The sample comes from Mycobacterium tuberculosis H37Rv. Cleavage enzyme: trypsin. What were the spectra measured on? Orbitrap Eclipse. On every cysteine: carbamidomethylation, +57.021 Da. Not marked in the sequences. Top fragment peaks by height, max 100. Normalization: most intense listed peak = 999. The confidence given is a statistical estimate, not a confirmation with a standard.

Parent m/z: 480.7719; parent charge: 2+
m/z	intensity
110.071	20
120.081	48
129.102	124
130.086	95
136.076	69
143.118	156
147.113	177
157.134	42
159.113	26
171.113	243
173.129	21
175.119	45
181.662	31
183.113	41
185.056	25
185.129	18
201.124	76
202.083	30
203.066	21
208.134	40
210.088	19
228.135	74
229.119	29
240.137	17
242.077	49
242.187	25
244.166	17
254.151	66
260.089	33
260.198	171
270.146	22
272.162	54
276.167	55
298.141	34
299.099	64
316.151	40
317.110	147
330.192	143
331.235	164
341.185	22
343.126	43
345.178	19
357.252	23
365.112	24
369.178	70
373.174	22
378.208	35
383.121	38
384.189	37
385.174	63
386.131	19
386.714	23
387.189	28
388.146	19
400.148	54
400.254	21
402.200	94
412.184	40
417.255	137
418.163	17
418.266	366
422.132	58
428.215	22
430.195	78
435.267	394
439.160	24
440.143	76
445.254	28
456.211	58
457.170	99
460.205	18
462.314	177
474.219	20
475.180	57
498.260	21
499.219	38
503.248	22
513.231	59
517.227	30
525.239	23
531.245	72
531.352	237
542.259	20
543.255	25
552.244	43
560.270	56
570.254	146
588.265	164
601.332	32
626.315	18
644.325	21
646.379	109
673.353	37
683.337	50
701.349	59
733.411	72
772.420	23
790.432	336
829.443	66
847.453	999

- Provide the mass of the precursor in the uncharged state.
  Using (m/z − 1.00728) × 2, the mass is 959.529 Da.

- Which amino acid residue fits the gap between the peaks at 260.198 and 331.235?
  Subtraction gives 71.037, which matches the residue mass of alanine (A) (71.037).

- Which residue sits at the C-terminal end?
  Lysine, symbol K.

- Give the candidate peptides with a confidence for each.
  {"LGGSDISAIK": "almost certain"}

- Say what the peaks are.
  147.113 -> y_1, 260.198 -> y_2, 331.235 -> y_3, 418.266 -> y_4, 531.352 -> y_5, 646.379 -> y_6, 733.411 -> y_7, 790.432 -> y_8, 847.453 -> y_9, 171.113 -> b_2, 228.135 -> b_3, 430.195 -> b_5, 701.349 -> b_8, 129.102 -> y_1-18, 130.086 -> y_1-17, 242.187 -> y_2-18, 400.254 -> y_4-18, 772.420 -> y_8-18, 386.714 -> y_8-18^2+, 829.443 -> y_9-18, 412.184 -> b_5-18, 683.337 -> b_8-18, 143.118 -> a_2, 402.200 -> a_5, 673.353 -> a_8, 157.134 -> int. AI-28, 173.129 -> int. IS-28, 183.113 -> int. IS-18, 185.056 -> int. SD-18, 185.129 -> int. AI, 201.124 -> int. IS, 202.083 -> int. GGS, 203.066 -> int. SD, 229.119 -> int. DI, 242.077 -> int. GSD-18, 254.151 -> int. ISA-18, 260.089 -> int. GSD, 272.162 -> int. ISA, 298.141 -> int. SDI-18, 316.151 -> int. SDI, 317.110 -> int. GGSD, 373.174 -> int. GSDI, 387.189 -> int. DISA

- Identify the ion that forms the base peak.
  m/z 847.453 is due to y_9, that is, the last 9 residues (GGSDISAIK), charge 1+.